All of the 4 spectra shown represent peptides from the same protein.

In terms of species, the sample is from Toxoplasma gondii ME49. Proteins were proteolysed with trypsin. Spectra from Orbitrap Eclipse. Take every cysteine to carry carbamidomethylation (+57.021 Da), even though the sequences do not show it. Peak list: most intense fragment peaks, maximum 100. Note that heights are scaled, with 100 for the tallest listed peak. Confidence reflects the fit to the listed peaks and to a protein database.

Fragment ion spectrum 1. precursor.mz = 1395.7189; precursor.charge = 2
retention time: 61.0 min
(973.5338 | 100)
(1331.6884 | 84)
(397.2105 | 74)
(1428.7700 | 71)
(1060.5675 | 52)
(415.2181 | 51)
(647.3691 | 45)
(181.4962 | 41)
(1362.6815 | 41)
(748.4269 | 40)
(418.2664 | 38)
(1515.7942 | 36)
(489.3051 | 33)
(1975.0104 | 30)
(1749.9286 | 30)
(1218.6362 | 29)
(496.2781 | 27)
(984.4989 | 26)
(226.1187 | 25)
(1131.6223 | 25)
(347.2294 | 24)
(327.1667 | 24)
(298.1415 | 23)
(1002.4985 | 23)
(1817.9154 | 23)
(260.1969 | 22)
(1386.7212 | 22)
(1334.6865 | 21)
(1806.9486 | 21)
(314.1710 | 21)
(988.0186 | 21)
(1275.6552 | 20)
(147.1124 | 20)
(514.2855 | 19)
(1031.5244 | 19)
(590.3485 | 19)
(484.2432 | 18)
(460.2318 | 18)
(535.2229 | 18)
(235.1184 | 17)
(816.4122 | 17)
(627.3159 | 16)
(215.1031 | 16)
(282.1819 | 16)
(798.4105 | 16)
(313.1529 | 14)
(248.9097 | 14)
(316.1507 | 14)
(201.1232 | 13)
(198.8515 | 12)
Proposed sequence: VDVTVSQSPAGPHSPLSASPQTGTAASLK
Match confidence: 99%
Runners-up: none found
Identified fragments: 147.1124 y1 | 201.1232 internal VT | 215.1031 b2 | 226.1187 internal PQ | 235.1184 internal PH | 260.1969 y2 | 298.1415 internal DVT-H2O | 313.1529 internal QSP | 314.1710 b3 | 316.1507 internal DVT | 327.1667 internal PQT | 347.2294 y3 | 397.2105 b4-H2O | 415.2181 b4 | 418.2664 y4 | 460.2318 internal PAGPH | 489.3051 y5 | 496.2781 b5-H2O | 514.2855 b5 | 590.3485 y6 | 647.3691 y7 | 748.4269 y8 | 798.4105 b8-H2O | 816.4122 b8 | 973.5338 y10 | 984.4989 b10 | 988.0186 y21 2+ | 1031.5244 y22 2+ | 1060.5675 y11 | 1131.6223 y12 | 1218.6362 y13 | 1275.6552 b13 | 1362.6815 b14 | 1386.7212 parent-H2O 2+ | 1428.7700 y15 | 1515.7942 y16 | 1749.9286 y18 | 1806.9486 y19 | 1817.9154 b19 | 1975.0104 y21

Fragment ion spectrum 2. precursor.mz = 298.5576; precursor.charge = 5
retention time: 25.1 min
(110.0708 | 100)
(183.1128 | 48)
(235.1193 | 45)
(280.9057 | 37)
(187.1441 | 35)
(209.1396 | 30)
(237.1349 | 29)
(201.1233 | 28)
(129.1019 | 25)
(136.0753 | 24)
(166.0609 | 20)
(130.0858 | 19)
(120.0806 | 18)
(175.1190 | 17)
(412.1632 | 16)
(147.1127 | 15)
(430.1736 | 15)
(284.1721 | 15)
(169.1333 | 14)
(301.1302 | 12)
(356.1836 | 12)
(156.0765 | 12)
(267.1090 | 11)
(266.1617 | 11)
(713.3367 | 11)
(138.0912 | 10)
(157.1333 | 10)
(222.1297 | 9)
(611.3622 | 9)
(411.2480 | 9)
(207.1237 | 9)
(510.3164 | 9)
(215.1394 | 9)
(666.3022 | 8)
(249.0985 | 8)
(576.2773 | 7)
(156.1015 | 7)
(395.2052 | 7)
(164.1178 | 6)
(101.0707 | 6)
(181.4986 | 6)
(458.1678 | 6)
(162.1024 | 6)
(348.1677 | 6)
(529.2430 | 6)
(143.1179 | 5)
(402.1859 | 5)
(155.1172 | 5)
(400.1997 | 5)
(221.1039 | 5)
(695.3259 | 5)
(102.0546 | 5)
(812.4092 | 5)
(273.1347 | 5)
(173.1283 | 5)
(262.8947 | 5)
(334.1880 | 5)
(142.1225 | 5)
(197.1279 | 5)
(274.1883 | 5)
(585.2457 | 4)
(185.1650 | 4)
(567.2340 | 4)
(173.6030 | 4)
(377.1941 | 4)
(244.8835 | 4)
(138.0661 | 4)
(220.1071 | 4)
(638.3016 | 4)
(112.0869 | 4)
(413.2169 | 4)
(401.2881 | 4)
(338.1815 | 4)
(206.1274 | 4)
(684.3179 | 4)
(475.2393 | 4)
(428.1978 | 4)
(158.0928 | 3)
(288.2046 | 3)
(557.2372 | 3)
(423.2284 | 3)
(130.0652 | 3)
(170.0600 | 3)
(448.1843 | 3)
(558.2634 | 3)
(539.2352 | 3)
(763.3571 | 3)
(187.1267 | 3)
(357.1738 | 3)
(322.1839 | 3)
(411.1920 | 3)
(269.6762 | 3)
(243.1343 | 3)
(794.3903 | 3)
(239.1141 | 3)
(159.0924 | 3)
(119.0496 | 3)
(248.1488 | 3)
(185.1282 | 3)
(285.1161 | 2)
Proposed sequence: TIEVPHVHYEHK
Match confidence: 99%
Runners-up: none found
Identified fragments: 102.0546 E immonium | 110.0708 H immonium | 129.1019 y1-H2O | 130.0858 y1-NH3 | 136.0753 Y immonium | 147.1127 y1 | 187.1441 a2 | 197.1279 b2-H2O | 215.1394 b2 | 266.1617 y2-H2O | 284.1721 y2 | 334.1880 internal VPH | 348.1677 y5-H2O 2+ | 357.1738 y5 2+ | 395.2052 y3-H2O | 400.1997 internal VHY | 412.1632 internal HYE-H2O | 413.2169 y3 | 430.1736 internal HYE | 475.2393 y7 2+ | 529.2430 internal VHYE | 558.2634 y4-H2O | 567.2340 internal HYEH | 576.2773 y4 | 695.3259 y5-H2O | 713.3367 y5 | 763.3571 internal PHVHYE | 794.3903 y6-H2O | 812.4092 y6

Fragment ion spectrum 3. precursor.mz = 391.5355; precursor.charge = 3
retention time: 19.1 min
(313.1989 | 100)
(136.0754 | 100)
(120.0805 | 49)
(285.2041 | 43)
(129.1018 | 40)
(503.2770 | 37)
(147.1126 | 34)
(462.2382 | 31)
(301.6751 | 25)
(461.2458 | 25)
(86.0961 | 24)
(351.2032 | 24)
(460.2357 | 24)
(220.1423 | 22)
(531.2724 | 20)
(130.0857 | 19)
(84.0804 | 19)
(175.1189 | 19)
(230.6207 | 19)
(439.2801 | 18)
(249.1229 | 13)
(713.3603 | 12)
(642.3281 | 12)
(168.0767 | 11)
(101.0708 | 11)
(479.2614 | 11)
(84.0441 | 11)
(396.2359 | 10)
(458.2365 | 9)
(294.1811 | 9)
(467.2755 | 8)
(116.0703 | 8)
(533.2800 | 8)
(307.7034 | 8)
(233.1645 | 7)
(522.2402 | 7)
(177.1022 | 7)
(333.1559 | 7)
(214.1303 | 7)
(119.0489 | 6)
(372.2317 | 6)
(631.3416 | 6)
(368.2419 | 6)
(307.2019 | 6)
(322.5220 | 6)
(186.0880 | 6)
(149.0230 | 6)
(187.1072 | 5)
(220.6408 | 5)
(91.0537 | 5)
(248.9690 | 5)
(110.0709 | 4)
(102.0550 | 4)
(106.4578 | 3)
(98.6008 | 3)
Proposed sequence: RGVM[+15.9949]AYQGFK
Match confidence: 99%
Runners-up: none found
Identified fragments: 84.0441 Q-NH3 immonium | 84.0804 K-NH3 immonium | 101.0708 Q immonium | 120.0805 F immonium | 129.1018 y1-H2O | 130.0857 y1-NH3 | 136.0754 Y immonium | 147.1126 y1 | 186.0880 internal QG | 214.1303 b2 | 230.6207 b4 2+ | 285.2041 a3 | 294.1811 y2 | 313.1989 b3 | 333.1559 internal QGF | 351.2032 y3 | 396.2359 b4-CH4SO | 460.2357 b4 | 462.2382 y4-NH3 | 467.2755 b5-CH4SO | 479.2614 y4 | 503.2770 a5 | 531.2724 b5 | 642.3281 y5 | 713.3603 y6

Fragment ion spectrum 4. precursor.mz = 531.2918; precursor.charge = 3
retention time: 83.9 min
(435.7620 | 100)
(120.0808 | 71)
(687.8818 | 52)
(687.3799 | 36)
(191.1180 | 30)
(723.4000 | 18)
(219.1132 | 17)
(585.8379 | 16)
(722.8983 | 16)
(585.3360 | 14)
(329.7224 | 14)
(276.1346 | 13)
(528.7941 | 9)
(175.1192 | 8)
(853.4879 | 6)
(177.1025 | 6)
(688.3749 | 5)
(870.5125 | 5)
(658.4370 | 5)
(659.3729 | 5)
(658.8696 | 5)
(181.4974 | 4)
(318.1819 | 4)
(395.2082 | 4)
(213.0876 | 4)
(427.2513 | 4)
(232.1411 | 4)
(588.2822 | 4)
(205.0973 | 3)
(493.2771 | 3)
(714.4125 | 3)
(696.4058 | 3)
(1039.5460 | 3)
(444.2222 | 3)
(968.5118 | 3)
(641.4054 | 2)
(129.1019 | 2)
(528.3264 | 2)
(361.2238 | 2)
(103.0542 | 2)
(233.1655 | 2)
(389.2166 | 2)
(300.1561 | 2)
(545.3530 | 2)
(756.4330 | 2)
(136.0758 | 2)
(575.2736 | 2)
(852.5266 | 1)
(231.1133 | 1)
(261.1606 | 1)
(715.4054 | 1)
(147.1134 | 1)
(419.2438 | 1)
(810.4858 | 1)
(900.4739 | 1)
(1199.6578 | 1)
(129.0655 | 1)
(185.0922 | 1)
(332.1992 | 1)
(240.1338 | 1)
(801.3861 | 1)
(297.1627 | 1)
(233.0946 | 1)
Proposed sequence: FAGFLADPDILTRR
Match confidence: 99%
Runners-up: none found
Identified fragments: 120.0808 F immonium | 129.0655 internal AG | 175.1192 y1 | 177.1025 internal GF-CO | 185.0922 internal DP-CO | 191.1180 a2 | 205.0973 internal GF | 213.0876 internal DP | 219.1132 b2 | 233.1655 internal FL-CO | 261.1606 internal FL | 276.1346 b3 | 300.1561 internal LAD | 318.1819 internal GFL | 329.7224 y5 2+ | 332.1992 internal FLA | 389.2166 internal AGFL | 427.2513 y7-NH3 2+ | 435.7620 y7 2+ | 493.2771 y8 2+ | 528.3264 y4-NH3 | 528.7941 y9 2+ | 545.3530 y4 | 585.3360 y10 2+ | 585.8379 y10 2+ M+1 | 641.4054 y5-NH3 | 658.4370 y5 | 658.8696 y11 2+ | 659.3729 y11 2+ M+1 | 687.3799 y12 2+ | 687.8818 y12 2+ M+1 | 696.4058 internal PDILTR | 722.8983 y13 2+ | 723.4000 y13 2+ M+1 | 756.4330 y6-NH3 | 853.4879 y7-NH3 | 870.5125 y7 | 968.5118 y8-NH3 | 1039.5460 y9-NH3

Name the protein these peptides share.
Alveolin domain containing intermediate filament IMC3 (ALV3, A0A125YIN2).

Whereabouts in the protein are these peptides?
TIEVPHVHYEHK (145-156), VDVTVSQSPAGPHSPLSASPQTGTAASLK (325-353), FAGFLADPDILTRR (430-443), RGVMAYQGFK (443-452).

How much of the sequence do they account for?
Coverage = 64/538 residues = 12%.